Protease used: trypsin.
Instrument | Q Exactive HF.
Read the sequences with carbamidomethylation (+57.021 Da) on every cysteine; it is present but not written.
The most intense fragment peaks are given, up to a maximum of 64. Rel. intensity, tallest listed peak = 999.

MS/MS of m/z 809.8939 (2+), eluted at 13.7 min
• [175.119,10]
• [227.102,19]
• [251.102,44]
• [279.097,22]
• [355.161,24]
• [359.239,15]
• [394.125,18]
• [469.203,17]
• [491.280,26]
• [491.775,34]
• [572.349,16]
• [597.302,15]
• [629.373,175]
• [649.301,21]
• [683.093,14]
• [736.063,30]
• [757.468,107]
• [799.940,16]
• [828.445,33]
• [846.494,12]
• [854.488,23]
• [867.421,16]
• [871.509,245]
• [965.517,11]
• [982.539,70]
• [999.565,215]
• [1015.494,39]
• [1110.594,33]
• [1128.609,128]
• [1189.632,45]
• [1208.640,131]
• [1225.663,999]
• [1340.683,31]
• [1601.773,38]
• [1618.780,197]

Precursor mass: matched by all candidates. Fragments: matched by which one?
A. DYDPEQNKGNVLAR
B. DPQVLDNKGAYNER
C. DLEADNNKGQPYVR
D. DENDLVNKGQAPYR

Best fit: A

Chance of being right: 0.99
Fragment annotation:
* 175.119 = y1
* 227.102 = int PE
* 251.102 = a2
* 279.097 = b2
* 355.161 = int PEQ
* 359.239 = y3
* 394.125 = b3
* 469.203 = int PEQN
* 491.775 = y9-17^2+
* 572.349 = y5
* 629.373 = y6
* 757.468 = y7
* 854.488 = y8-17
* 871.509 = y8
* 982.539 = y9-17
* 999.565 = y9
* 1110.594 = y10-18
* 1128.609 = y10
* 1208.640 = y11-17
* 1225.663 = y11
* 1340.683 = y12
* 1618.780 = p